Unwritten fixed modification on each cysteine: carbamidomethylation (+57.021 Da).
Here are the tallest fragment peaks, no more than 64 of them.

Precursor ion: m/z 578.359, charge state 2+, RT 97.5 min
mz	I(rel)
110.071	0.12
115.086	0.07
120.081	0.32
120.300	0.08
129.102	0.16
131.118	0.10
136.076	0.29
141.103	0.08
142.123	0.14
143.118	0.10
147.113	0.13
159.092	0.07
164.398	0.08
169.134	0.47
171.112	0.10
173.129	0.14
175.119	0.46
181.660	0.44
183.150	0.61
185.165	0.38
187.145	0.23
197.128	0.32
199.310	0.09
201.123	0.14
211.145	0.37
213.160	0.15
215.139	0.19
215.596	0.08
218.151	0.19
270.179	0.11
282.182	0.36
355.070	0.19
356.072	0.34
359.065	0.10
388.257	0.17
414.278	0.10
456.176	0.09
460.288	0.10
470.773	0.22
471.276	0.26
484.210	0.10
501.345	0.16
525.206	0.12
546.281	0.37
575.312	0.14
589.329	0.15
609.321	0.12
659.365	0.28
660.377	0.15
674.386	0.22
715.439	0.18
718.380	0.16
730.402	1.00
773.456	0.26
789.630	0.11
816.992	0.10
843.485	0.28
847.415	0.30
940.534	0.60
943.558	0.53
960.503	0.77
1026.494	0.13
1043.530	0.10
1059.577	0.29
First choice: VLGLVVDLATR, high, 99%
Calculated monoisotopic mass: 1154.7023 Da | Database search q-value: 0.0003 | From protein: Conserved protein (Rv1232c, O86315) | Protein positions: 44-54 | Organism: Mycobacterium tuberculosis | Measured neutral mass: 1154.703 Da
Assigned peaks:
175.119: y1
460.288: y4
575.312: y5
674.386: y6
773.456: y7
943.558: y9
213.160: b2
270.179: b3
185.165: a2
Further peaks fit a co-eluting peptide: ITPLALWNAR (2+, m/z 577.84): b2 215.139, y4 546.281, y5 659.365, y6 730.402, y7 843.485, y8 940.534

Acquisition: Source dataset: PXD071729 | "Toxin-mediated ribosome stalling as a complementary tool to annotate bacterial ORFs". Species of origin: Mycobacterium tuberculosis H37Rv. The peptides result from digestion with trypsin. MS/MS acquired on Orbitrap Eclipse.